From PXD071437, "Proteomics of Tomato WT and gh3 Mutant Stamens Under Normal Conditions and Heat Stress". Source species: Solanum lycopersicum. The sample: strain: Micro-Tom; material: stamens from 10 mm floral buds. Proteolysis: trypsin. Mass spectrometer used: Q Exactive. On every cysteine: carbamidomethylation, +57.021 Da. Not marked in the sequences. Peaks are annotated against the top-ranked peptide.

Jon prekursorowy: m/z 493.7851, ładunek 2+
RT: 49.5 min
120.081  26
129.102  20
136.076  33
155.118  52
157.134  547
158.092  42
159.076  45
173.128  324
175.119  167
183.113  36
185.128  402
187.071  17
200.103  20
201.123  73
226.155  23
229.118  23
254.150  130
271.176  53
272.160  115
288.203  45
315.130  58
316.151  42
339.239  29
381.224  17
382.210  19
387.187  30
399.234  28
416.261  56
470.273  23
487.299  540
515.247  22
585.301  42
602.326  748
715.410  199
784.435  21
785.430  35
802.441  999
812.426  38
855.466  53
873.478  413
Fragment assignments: 802.441 = y7; 602.326 = y5; 157.134 = a2; 487.299 = y4; 873.478 = y8; 185.128 = b2; 173.128 = int. SI-CO; 715.410 = y6; 175.119 = y1; 254.150 = b3-H2O; 272.160 = b3; 201.123 = int. SI; 315.130 = int. DAQ; 416.261 = y3; 855.466 = y8-H2O; 271.176 = y2-NH3; 288.203 = y2; 159.076 = int. AS; 585.301 = y5-NH3; 316.151 = int. SID; 158.092 = y1-NH3; 183.113 = int. SI-H2O; 387.187 = int. ASID; 399.234 = y3-NH3; 470.273 = y4-NH3; 229.118 = int. ID; 784.435 = y7-H2O; 200.103 = int. AQ; 187.071 = int. DA
Interpretation: LASIDAQLR (confidence 0.99)
PTMs: none
Calculated monoisotopic mass: 985.5556 Da
Mass error: +0.0 ppm
Matched intensity: 94%
Observed mass: 985.556 Da
Order taken from the database: none